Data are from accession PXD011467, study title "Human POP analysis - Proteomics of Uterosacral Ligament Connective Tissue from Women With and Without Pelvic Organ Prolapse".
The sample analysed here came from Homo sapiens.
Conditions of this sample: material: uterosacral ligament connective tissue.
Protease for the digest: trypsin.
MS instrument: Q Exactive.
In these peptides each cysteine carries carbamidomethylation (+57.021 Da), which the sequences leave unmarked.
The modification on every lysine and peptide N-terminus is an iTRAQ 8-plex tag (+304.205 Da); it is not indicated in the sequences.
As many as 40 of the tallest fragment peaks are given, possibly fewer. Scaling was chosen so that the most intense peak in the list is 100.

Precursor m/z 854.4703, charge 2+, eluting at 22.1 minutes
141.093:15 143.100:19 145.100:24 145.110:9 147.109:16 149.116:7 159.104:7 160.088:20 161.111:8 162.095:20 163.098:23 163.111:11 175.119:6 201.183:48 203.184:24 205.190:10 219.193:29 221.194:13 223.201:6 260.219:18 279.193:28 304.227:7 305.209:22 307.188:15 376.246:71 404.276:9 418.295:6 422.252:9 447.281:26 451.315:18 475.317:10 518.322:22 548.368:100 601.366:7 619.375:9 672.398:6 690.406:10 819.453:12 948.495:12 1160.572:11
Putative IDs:
- AAATAEEPDPK - very high
Explained intensity: 44% | Cleavages seen: 9 of 10 | Protein: Nucleosome assembly protein 1-like 4 (NAP1L4, Q99733) | Location: 147-157 | Organism: Homo sapiens | Precursor neutral mass: 1706.926 Da | Residues the ladder does not order: P8-D9
Peaks accounted for: {"y1": 451.315, "y2": 548.368, "b1": 376.246, "b2": 447.281, "b3": 518.322, "b4": 619.375, "b5": 690.406, "b6": 819.453, "b7": 948.495, "b9": 1160.572, "b4-H2O": 601.366, "b5-H2O": 672.398, "intact tag": 305.209}